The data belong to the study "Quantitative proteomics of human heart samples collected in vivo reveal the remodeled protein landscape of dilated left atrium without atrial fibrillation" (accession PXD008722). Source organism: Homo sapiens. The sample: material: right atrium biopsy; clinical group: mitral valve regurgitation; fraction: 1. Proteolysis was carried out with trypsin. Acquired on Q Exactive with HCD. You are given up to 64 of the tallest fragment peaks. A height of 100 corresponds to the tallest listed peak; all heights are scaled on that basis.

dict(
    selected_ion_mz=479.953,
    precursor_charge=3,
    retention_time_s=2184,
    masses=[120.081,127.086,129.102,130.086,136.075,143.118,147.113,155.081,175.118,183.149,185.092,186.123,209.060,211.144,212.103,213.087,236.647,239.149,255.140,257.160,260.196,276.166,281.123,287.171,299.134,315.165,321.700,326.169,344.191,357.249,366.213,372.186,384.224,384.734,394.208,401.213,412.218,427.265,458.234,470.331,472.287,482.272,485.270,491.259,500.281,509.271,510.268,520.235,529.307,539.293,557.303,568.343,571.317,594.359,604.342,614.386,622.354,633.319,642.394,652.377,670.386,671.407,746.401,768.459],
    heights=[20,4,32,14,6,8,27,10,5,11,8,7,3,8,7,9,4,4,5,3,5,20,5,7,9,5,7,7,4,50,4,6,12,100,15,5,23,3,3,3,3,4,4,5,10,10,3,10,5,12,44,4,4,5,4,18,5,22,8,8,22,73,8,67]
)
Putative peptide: GKASGVGLPGGSLPIK [99%]
Chemical formula: C64H112N18O19 | Bonds covered: 13 of 15 | Source protein: LIM domain-binding protein 3 (LDB3, O75112) | Residues: 220-235
Assigned peaks: 147.113 y_1 +K, 260.196 y_2 +I, 357.249 y_3 +P, 470.331 y_4 +L, 614.386 y_6 +GS, 671.407 y_7 +G, 768.459 y_8 +P, 384.734 y_8^2, 186.123 b_2 +GK, 257.160 b_3 +A, 344.191 b_4 +S, 401.213 b_5 +G, 500.281 b_6 +V, 557.303 b_7 +G, 670.386 b_8 +L, 384.224 b_9^2 +P, 129.102 y_1-H2O, 130.086 y_1-NH3, 239.149 b_3-H2O, 120.081 b_3-H2O^2, 482.272 b_6-H2O, 539.293 b_7-H2O, 652.377 b_8-H2O, 472.287 a_6, 529.307 a_7, 642.394 a_8, 127.086 PG-CO internal, 155.081 PG internal, 183.149 LP-CO internal, 211.144 LP internal, 212.103 PGG internal, 287.171 KAS internal, 299.134 PGGS internal, 315.165 ASGV internal, 412.218 PGGSL internal, 509.271 PGGSLP internal